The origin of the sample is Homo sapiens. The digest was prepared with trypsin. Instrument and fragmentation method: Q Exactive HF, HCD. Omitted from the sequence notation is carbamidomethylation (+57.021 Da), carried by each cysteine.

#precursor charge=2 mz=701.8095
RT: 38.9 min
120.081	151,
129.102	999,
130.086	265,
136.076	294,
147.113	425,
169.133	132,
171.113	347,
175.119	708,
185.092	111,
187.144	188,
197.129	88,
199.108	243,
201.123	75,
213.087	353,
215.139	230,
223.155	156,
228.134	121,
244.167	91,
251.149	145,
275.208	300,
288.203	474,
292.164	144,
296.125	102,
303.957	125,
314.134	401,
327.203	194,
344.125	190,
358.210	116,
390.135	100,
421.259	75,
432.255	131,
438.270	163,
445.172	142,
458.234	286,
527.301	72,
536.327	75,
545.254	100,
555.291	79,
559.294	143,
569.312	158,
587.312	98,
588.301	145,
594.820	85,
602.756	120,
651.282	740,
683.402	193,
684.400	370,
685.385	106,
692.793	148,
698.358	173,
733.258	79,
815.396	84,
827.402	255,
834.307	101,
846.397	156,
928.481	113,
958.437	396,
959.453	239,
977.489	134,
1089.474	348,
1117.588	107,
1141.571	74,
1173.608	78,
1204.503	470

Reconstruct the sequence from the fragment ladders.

From precursor m/z 701.8095 and charge 2+, the neutral mass comes to 1401.604 Da.

y series read C-terminus first; origin at water plus a proton (19.018):
y1 147.113: +128.095 = K
y2 275.208: +128.095 = K
y3 438.270: +163.062 = Y
y4 569.312: +131.042 = M
y5 698.358: +129.046 = E
y6 827.402: +129.044 = E
y7 958.437: +131.035 = M
y8 1089.474: +131.037 = M
y9 1204.503: +115.029 = D
MH+ minus the last y ion: 198.11 = possibly P + T (order not shown)

b ladder (N-terminus first), start = proton (1.007):
b2 199.108: +198.101 = possibly P + T (order not shown)
b3 314.134: +115.026 = D
b4 445.172: +131.038 = M
b? 834.307: +389.135 = a gap, left open

From these steps alone: {198.101}DMMEEMYKK.

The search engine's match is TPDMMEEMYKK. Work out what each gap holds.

198.101 Da is TP, whose residues add up to 198.100.
Peptide mass: 1401.598 Da (calculated).

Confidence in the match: near certain
Fragment ions:
y1-H2O	129.102
y10++	651.282
y9	1204.503
y1	147.113
b3	314.134
y7	958.437
internal-PD	213.087
y8	1089.474
a2	171.113
y2	275.208
Y immonium	136.076
y1-NH3	130.086
y6	827.402
b2	199.108
internal-PDM	344.125
y5	698.358
y3	438.270
y4	569.312
internal-YK	292.164
b4	445.172
y9++	602.756
internal-PD-CO	185.092
b3-H2O	296.125
b7	834.307
internal-MEE	390.135
internal-PDMMEE	733.258